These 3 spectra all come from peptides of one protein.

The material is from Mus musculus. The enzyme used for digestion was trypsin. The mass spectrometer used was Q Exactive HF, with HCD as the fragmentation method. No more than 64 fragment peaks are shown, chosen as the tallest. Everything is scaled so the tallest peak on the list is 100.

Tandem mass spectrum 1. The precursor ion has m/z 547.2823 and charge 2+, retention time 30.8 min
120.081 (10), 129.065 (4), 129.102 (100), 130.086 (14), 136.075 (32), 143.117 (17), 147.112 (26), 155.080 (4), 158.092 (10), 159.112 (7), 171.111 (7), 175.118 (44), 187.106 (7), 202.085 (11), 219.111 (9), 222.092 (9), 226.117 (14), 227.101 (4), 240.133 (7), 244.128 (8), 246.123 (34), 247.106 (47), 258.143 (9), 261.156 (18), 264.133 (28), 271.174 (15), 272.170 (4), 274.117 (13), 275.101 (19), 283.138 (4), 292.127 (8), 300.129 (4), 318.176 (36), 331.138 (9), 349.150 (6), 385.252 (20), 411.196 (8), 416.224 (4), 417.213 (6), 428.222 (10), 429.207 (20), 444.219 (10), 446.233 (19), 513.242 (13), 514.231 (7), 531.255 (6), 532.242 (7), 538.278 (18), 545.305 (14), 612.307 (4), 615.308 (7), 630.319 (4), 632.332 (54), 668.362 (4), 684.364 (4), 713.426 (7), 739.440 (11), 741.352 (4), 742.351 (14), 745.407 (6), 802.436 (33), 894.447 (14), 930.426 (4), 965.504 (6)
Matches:
#1 QYGLSVQGNK	firm
Identified fragments: y1-H2O (129.102), y1-NH3 (130.086), imm(Y) (136.075), GL-CO internal (143.117), y1 (147.112), SV-CO internal (159.112), GL internal (171.111), SV internal (187.106), GLS-H2O internal (240.133), y2-NH3 (244.128), GLS internal (258.143), y2 (261.156), a2 (264.133), b2-H2O (274.117), b2-NH3 (275.101), b2 (292.127), QGN internal (300.129), y3 (318.176), b3-H2O (331.138), b3 (349.150), y4-H2O (428.222), y4-NH3 (429.207), b4-H2O (444.219), y4 (446.233), b5-H2O (531.255), b5-NH3 (532.242), precursor-H2O²⁺ (538.278), y5 (545.305), y6-NH3 (615.308), b6-H2O (630.319), y6 (632.332), y7 (745.407), y8 (802.436), b9-NH3 (930.426), y9 (965.504)

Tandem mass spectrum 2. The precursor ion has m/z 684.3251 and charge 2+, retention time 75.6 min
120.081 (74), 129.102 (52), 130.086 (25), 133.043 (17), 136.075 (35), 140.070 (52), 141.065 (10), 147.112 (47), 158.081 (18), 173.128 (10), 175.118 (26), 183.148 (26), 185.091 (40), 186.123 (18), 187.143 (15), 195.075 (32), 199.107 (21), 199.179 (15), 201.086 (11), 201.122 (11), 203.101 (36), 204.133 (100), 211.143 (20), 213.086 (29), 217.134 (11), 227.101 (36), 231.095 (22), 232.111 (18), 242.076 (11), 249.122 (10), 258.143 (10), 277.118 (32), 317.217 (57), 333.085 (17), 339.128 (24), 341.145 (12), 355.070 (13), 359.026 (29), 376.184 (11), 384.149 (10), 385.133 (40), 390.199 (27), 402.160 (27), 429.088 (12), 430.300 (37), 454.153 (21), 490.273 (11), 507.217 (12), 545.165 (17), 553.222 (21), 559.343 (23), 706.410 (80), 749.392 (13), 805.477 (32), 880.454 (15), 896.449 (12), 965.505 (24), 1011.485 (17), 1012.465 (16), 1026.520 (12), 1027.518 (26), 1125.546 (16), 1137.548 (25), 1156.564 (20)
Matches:
#1 ETGDC[Carbamidomethyl]VFELLGK	firm
Identified fragments: imm(F) (120.081), y1-H2O (129.102), y1-NH3 (130.086), imm(C(cam)) (133.043), y1 (147.112), y2-H2O (186.123), a2 (203.101), y2 (204.133), b2-H2O (213.086), b2 (231.095), FE-CO internal (249.122), FE internal (277.118), y3 (317.217), GDC[Carbamidomethyl] internal (333.085), VFE internal (376.184), b4-H2O (385.133), FEL internal (390.199), y4 (430.300), b5-H2O (545.165), y5 (559.343), y6 (706.410), y7 (805.477), y8 (965.505), y10 (1137.548)

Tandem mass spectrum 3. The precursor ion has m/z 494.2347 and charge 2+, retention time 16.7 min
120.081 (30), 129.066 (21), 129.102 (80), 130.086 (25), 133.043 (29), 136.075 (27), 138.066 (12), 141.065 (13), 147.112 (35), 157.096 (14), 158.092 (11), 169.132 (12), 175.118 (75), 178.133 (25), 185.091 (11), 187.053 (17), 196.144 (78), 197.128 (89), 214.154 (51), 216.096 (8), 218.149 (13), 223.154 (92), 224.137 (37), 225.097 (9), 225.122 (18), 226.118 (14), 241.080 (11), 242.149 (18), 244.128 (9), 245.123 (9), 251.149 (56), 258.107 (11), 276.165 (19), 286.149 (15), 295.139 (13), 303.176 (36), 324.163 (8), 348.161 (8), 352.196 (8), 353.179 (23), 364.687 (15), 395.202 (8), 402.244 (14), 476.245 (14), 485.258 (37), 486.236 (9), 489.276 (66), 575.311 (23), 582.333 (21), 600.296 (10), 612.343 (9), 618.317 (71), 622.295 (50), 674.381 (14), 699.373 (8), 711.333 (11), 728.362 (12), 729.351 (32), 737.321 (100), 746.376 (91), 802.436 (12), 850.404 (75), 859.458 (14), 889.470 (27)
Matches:
#1 HLDSC[Carbamidomethyl]LSR	firm
Identified fragments: imm(C(cam)) (133.043), y1-NH3 (158.092), y1 (175.118), a2 (223.154), y2-NH3 (245.123), b2 (251.149), b3-H2O (348.161), y5 (622.295), y6 (737.321), y7 (850.404)

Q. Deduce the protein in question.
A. E3 ubiquitin-protein ligase RAD18 (Rad18, Q9QXK2).

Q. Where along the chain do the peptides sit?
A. ETGDCVFELLGK (140-151), HLDSCLSR (219-226), QYGLSVQGNK (262-271).

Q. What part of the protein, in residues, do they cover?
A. That is 30 of 509 residues, so 6%.